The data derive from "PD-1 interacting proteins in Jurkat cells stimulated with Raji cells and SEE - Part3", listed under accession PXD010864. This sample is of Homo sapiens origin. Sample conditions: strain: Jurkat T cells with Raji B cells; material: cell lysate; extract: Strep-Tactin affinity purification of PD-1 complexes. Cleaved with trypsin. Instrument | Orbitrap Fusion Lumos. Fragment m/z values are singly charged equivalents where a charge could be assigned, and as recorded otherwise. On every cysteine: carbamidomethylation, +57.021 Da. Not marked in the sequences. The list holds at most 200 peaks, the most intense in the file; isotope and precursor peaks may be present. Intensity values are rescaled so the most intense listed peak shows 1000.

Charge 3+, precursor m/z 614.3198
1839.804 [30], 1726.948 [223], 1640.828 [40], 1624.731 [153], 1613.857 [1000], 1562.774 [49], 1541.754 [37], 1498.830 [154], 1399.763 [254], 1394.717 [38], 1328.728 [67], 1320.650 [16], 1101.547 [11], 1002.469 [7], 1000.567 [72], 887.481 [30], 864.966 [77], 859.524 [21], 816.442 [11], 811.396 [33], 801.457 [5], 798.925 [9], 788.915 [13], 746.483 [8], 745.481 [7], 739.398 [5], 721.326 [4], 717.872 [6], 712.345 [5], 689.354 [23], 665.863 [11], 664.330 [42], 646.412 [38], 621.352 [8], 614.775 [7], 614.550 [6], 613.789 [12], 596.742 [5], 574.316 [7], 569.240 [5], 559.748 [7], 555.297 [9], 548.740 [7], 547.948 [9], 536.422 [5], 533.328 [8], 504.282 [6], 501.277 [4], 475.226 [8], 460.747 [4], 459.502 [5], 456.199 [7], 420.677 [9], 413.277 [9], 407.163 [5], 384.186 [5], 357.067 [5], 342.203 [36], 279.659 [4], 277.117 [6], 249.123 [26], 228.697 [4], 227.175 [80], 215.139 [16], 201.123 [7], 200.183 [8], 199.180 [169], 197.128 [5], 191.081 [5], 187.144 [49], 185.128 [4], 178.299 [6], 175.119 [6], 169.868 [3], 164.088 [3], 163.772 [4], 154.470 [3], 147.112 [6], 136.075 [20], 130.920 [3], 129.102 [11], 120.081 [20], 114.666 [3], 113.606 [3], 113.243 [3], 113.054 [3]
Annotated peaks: {"1640.828": "y16", "646.412": "y6", "1394.717": "y14", "1541.754": "y15", "689.354": "y14-NH3 2+", "859.524": "y8", "129.102": "y1-H2O", "533.328": "y5", "745.481": "y7", "201.123": "b2", "147.112": "y1"}
Rank 1: ISVM[Oxidation]GGEQAANVLATITK and a sodium ion in place of a proton (+21.982 Da), position not fixed by the fragments, probability 40%